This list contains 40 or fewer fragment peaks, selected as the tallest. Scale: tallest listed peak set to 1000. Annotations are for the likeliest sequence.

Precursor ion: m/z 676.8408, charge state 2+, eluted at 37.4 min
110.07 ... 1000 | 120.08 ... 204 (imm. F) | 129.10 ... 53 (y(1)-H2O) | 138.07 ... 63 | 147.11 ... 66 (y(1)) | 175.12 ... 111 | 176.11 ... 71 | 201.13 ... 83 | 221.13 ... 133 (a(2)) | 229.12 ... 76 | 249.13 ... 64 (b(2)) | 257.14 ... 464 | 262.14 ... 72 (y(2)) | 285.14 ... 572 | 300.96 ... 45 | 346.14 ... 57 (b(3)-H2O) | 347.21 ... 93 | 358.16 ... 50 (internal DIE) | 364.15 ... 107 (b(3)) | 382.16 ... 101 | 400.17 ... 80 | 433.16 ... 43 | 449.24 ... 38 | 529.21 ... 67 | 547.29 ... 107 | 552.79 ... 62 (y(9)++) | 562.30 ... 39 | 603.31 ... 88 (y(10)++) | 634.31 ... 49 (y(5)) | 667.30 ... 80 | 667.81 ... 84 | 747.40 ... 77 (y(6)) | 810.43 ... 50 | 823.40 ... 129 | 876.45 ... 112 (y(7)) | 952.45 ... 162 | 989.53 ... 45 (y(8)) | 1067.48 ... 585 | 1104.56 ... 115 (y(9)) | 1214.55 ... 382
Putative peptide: FTDIELKDEDK (near certain, 99%)
Precursor mass error: +12.1 ppm; Explained intensity: 23%; Neutral mass: 1351.667 Da
Probable second peptide in the scan: HFDEFEAEATR, 2+, precursor 676.31. Ions: y(1) 175.12, b(2) 285.14, y(3) 347.21, b(3) 400.17, b(4) 529.21, y(5) 547.29, y(7) 823.40, y(8) 952.45, y(9) 1067.48, y(10) 1214.55

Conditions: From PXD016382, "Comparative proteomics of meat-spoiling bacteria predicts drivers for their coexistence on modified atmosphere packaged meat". Sample conditions: material: bacterial cells; medium: meat simulation medium; time: exponential growth phase. The digestion used trypsin. MS/MS on Q Exactive HF-X, fragmentation by HCD.